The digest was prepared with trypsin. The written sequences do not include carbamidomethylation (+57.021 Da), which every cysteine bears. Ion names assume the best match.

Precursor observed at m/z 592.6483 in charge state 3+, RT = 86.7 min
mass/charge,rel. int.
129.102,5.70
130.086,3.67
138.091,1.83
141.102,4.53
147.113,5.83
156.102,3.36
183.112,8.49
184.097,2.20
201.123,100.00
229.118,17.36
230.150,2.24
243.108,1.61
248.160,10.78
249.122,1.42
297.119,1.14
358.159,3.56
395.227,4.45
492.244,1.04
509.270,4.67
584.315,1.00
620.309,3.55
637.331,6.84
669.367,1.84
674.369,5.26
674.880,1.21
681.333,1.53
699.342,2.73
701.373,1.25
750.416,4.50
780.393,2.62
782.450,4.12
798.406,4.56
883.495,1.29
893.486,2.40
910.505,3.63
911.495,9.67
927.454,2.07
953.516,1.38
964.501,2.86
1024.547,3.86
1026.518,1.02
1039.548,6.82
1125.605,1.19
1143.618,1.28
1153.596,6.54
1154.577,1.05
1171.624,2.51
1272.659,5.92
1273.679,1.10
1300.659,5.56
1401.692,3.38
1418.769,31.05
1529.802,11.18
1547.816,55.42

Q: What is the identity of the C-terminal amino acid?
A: Lysine, symbol K.

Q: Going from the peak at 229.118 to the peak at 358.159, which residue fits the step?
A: Gap 129.041: glutamate (E), residue mass 129.043.

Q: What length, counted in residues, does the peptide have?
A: Residue count: 15.

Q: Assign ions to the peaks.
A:
m/z 147.113: y1
m/z 248.160: y2
m/z 395.227: y3
m/z 509.270: y4
m/z 637.331: y5
m/z 750.416: y6
m/z 964.501: y8
m/z 674.369: y11^2
m/z 1418.769: y12
m/z 1547.816: y13
m/z 229.118: b2
m/z 358.159: b3
m/z 927.454: b8
m/z 1026.518: b9
m/z 129.102: y1-H2O
m/z 130.086: y1-NH3
m/z 230.150: y2-H2O
m/z 492.244: y4-NH3
m/z 620.309: y5-NH3
m/z 701.373: y12-NH3^2
m/z 1529.802: y13-H2O
m/z 201.123: a2
m/z 243.108: internal-QN
m/z 249.122: internal-FT

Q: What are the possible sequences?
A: DLEANLRDVIQNFTK, probability 0.99

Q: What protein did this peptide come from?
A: ATP synthase subunit alpha (SMACR_05959, A0A8S8ZW40), residues 533 to 547.

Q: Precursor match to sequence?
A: Error +1.0 ppm vs. calculated m/z 592.6477.

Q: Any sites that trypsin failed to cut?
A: 1 found, after R7.

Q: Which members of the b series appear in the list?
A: b2, b3, b8 and b9.